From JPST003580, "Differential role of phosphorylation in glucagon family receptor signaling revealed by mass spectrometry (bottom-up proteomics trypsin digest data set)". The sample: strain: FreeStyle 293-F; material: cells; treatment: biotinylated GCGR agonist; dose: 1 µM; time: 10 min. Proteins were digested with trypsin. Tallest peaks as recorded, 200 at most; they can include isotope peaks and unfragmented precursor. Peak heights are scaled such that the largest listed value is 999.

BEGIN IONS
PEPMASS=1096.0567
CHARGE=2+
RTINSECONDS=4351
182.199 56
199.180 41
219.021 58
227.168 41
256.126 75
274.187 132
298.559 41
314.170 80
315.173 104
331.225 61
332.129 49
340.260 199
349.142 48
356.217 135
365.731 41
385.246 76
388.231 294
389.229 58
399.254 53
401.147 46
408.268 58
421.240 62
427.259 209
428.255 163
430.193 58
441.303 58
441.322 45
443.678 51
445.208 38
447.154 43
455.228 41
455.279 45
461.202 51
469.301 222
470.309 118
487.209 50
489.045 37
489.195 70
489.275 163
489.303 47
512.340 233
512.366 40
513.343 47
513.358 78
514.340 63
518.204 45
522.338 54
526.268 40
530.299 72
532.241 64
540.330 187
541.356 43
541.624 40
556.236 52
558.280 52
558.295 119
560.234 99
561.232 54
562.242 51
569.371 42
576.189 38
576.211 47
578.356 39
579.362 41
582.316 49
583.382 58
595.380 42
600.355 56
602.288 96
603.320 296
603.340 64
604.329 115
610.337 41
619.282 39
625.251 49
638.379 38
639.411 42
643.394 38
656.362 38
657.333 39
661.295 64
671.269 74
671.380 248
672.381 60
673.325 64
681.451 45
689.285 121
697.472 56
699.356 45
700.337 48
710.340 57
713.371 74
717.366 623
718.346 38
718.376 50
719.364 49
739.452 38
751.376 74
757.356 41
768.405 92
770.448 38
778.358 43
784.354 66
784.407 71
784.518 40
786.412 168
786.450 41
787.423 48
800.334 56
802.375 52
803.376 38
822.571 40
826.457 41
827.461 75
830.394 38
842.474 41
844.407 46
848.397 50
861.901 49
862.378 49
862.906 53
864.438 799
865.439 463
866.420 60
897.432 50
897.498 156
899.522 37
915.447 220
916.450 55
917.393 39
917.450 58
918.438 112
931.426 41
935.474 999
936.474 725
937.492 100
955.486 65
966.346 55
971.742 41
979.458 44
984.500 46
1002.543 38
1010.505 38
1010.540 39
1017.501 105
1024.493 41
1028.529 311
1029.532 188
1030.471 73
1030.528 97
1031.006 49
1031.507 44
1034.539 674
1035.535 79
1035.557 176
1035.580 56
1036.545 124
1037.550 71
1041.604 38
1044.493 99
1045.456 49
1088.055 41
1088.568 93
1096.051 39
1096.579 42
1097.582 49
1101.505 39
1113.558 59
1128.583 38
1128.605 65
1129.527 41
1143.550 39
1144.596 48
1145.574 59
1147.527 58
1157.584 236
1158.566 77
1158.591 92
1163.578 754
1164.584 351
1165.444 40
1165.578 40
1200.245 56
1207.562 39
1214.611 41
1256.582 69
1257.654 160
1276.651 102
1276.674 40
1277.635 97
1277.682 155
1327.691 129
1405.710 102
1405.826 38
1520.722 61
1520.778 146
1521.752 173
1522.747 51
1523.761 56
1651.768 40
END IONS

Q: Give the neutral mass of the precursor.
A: 2190.099 Da [(m/z − 1.00728) × 2].

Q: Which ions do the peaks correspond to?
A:
- 935.47: y8
- 864.44: y7
- 1163.58: y10
- 936.47: y8 iso1
- 1034.54: y9
- 717.37: y6
- 865.44: y7 iso1
- 1164.58: y10 iso1
- 1028.53: b9
- 603.32: y5
- 388.23: y3
- 671.38: b6
- 1157.58: b10
- 469.30: b4
- 915.45: b8
- 340.26: b3
- 1029.53: b9 iso1
- 540.33: b5
- 786.41: b7
- 489.28: y4
- 356.22: internal LLE
- 274.19: y2
- 1327.69: b12
- 470.31: b4 iso1
- 604.33: y5 iso1
- 918.44: y8-NH3
- 1017.50: y9-NH3
- 1276.65: y11
- 1405.71: y12
- 1030.53: b9 iso2
- 768.41: b7-H2O
- 1158.59: b10 iso1
- 314.17: internal LEA
- 1035.54: y9 iso1
- 1520.72: y13
- 672.38: b6 iso1
- 1145.57: y10-H2O
- 917.45: y8-H2O
- 916.45: b8 iso1
- 522.34: b5-H2O
- 897.43: b8-H2O
- 861.90: y15^2+
- 332.13: internal EAM
- 1031.01: y18-NH3^2+
- 700.34: y6-NH3
- 699.36: y6-H2O
- 1031.51: y18-NH3^2+ iso1
- 447.15: internal EAMD
- 199.18: a2
- 1165.58: y10 iso2
- 1651.77: y14
- 1010.54: b9-H2O
- 1096.05: p^2+

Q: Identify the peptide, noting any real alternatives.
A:
#1 LLLEAMDELEVAFNNTNVR [99%]